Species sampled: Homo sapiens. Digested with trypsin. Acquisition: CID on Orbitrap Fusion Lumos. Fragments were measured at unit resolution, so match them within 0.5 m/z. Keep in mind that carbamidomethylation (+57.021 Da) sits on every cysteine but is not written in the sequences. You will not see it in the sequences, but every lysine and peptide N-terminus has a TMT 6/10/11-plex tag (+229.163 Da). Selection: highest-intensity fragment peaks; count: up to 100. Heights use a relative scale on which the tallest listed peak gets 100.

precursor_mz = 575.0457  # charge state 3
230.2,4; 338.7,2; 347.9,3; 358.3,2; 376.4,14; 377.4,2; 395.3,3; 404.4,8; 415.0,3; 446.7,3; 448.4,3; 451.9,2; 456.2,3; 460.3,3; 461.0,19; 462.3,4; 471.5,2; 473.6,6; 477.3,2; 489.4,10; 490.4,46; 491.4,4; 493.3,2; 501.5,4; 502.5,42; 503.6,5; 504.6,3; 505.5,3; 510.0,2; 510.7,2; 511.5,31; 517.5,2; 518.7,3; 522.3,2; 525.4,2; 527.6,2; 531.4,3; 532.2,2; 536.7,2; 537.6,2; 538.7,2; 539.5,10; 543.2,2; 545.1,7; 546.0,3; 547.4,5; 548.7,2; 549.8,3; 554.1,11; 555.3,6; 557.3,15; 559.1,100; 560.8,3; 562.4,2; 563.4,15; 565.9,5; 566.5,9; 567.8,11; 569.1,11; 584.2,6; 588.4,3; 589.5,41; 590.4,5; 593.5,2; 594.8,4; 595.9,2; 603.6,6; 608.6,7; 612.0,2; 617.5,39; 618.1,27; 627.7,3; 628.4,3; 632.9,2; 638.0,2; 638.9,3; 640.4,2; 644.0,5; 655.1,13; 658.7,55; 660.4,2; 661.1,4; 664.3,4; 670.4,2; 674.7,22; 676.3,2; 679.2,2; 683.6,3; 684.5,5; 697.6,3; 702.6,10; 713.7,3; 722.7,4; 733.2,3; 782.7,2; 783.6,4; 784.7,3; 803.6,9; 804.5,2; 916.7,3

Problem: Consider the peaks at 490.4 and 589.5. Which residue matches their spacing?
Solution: They sit 99.1 apart, and that matches valine (V) (residue mass 99.1).

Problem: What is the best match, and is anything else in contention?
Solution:
1. ILHTLLTLVNK - 99%

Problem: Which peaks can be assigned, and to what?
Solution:
376.4 y1+
377.4 y1+ M+1
404.4 b5++
461.0 b6++
490.4 y2+
491.4 y2+ M+1
502.5 b7-H2O++
511.5 b7++
559.1 b8-H2O++
567.8 b8++
569.1 prec-H2O+++
589.5 y3+
590.4 y3+ M+1
617.5 b9++
674.7 b10++
684.5 y4-H2O+
702.6 y4+
803.6 y5+
804.5 y5+ M+1
916.7 y6+

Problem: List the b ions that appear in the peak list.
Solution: b5, b6, b7, b8, b9 and b10.